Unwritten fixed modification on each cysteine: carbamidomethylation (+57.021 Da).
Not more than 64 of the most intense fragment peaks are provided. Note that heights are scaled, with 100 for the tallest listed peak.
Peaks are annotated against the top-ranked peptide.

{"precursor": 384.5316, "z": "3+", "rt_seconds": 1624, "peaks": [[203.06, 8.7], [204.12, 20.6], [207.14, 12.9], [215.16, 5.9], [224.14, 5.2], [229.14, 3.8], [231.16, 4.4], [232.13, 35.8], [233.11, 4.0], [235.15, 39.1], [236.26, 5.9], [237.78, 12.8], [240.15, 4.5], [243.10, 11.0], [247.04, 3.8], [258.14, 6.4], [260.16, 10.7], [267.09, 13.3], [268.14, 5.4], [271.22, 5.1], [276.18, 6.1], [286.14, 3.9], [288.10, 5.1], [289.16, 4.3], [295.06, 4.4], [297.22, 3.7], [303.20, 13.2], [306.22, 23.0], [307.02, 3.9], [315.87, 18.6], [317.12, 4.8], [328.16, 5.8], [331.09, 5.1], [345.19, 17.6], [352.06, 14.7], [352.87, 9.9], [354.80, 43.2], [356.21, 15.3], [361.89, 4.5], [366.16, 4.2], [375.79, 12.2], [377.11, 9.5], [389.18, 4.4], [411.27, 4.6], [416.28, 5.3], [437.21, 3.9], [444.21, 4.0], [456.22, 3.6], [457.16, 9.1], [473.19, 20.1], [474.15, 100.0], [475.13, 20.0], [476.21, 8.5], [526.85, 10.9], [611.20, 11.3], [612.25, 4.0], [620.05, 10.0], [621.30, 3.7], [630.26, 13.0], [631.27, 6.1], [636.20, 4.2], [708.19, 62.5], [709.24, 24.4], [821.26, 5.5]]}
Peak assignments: 377.11 (y3) | 474.15 (y4) | 237.78 (y4++) | 611.20 (y5) | 708.19 (y6) | 354.80 (y6++) | 821.26 (y7) | 411.27 (y7++) | 526.85 (y9++) | 260.16 (b2) | 331.09 (b3) | 444.21 (b4) | 288.10 (y2-H2O) | 457.16 (y4-NH3) | 232.13 (a2) | 303.20 (a3) | 306.22 (y2 or y5++) | 475.13 (y4 M+1) | 612.25 (y5 M+1) | 709.24 (y6 M+1)
Matches:
#1 VCALPHPAMR [near certain]
Mods: only the fixed ones; Formula: C49H82N16O12S2; Error: -0.9 ppm; Intensity explained: 52%; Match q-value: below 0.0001; Protein's organism: Bacillus subtilis; Precursor neutral mass: 1150.573 Da; Order taken from the database: A8-R10

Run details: Species of origin: Bacillus subtilis subsp. subtilis NCIB 3610 = ATCC 6051 = DSM 10. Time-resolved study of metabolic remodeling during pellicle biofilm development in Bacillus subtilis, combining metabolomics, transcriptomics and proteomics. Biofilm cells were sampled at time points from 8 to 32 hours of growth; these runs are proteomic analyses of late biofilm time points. Sample details: strain: NCIB 3610; material: pellicle biofilm cells; time: 32 h. Protein cleavage by trypsin. Fragmentation technique: HCD. The fragment scans are low resolution (about ±0.5 m/z).